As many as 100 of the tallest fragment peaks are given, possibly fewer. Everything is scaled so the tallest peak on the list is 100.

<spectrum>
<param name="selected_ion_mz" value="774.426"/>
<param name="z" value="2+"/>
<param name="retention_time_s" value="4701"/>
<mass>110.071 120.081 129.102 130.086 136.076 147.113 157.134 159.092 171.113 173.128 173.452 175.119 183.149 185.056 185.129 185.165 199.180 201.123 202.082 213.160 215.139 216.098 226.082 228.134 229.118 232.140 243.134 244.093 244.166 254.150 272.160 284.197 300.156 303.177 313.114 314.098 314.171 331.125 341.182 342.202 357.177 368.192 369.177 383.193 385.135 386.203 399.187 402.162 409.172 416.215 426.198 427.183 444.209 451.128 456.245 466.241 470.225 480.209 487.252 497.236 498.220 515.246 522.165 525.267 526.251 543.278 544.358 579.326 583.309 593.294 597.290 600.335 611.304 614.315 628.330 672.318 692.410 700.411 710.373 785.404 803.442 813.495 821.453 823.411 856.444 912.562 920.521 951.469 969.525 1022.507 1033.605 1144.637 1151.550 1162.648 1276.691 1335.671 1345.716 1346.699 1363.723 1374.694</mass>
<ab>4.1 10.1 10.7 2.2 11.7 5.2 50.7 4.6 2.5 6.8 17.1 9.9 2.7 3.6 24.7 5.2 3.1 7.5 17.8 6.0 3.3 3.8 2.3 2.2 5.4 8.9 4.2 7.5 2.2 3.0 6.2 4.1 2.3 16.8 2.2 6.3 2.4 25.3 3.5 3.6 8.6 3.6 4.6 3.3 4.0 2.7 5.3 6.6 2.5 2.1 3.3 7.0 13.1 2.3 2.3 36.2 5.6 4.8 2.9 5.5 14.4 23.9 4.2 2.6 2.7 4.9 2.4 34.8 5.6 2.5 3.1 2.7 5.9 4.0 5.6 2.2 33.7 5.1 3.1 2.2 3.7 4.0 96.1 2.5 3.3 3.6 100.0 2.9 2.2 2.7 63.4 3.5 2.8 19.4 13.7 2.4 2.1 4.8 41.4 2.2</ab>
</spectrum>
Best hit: AISNELVEILYAGR
Match probability: 0.99
Modifications: none | Monoisotopic mass: 1546.8355 Da | Backbone bonds with an ion: 12 of 13 | Protein: Uncharacterized protein (SMUL_3078, A0AA86E0S3) | Protein positions: 129-142 | Organism: Sulfurospirillum multivorans | Order not fixed by the main ion series: A1-I2
Ions assigned:
920.521 y8
821.453 y7
1033.605 y9
157.134 a2
1363.723 y12
466.241 y4
579.326 y5
692.410 y6
331.125 internal-SNE
185.129 b2
515.246 b5
1162.648 y10
202.082 internal-SN
303.177 y3
498.220 b5-NH3
1276.691 y11
444.209 internal-ISNE
136.076 Y immonium
175.119 y1
232.140 y2
357.177 internal-NEL
244.093 internal-NE
201.123 internal-IS
173.128 internal-IS-CO
272.160 b3
213.160 internal-LV
611.304 b6-NH3
628.330 b6
497.236 b5-H2O
229.118 internal-VE
185.165 internal-LV-CO
1346.699 y12-NH3
369.177 b4-NH3
243.134 internal-EL
216.098 internal-NE-CO
803.442 y7-H2O
342.202 internal-ELV
368.192 b4-H2O
1144.637 y10-H2O
856.444 b8
215.139 internal-EL-CO
710.373 b7-NH3
254.150 b3-H2O
487.252 a5
386.203 b4
600.335 a6
456.245 internal-NELV
226.082 internal-NE-H2O
969.525 b9
244.166 a3
313.114 internal-SNE-H2O
1345.716 y12-H2O

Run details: Species in the dataset: Sulfurospirillum multivorans and Sulfurospirillum cavolei NBRC 109482. Conditions of this sample: material: cells; extract: crude extract, short SDS gel cleanup. Digested with trypsin. MS instrument: Orbitrap Fusion | fragmentation: HCD.